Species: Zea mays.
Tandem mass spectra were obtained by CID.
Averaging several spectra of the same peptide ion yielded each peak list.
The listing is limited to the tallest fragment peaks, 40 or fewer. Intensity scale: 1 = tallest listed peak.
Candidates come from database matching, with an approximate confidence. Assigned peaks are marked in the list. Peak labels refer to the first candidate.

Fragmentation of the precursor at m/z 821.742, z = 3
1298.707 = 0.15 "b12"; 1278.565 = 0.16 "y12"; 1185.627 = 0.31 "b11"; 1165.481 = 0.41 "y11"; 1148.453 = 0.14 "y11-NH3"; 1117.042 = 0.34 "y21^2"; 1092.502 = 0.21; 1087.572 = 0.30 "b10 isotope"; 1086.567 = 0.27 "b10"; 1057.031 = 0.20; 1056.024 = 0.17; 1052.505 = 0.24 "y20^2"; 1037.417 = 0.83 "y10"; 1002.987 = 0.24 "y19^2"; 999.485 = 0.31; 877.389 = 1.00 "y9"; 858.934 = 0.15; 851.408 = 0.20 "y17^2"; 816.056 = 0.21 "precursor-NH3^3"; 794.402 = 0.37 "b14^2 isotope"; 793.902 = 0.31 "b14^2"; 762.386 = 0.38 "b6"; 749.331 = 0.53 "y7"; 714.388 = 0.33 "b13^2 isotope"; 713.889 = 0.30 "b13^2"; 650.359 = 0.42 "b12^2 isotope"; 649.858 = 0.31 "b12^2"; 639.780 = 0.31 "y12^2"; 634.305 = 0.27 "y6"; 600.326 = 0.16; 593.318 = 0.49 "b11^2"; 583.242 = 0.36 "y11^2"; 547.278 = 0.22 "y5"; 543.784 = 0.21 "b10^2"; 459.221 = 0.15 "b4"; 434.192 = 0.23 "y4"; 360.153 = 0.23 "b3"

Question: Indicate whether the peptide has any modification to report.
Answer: Yes. To be listed: carbamidomethylation on C14.

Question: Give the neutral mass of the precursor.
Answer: In daltons, 2462.204, from (m/z − 1.00728) × 3.

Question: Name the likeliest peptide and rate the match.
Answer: VMEVFRPGAVVLQC(cam)GADSLSGDR (near certain, 99%)

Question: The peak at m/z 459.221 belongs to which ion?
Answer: The ion b4 accounts for m/z 459.221: the first 4 residues (VMEV), charge 1+.

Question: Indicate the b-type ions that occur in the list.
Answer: b3, b4, b6, b10, b11, b12, b13 and b14.

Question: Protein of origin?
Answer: Probable histone deacetylase 19 (P56521), residues 261 to 283.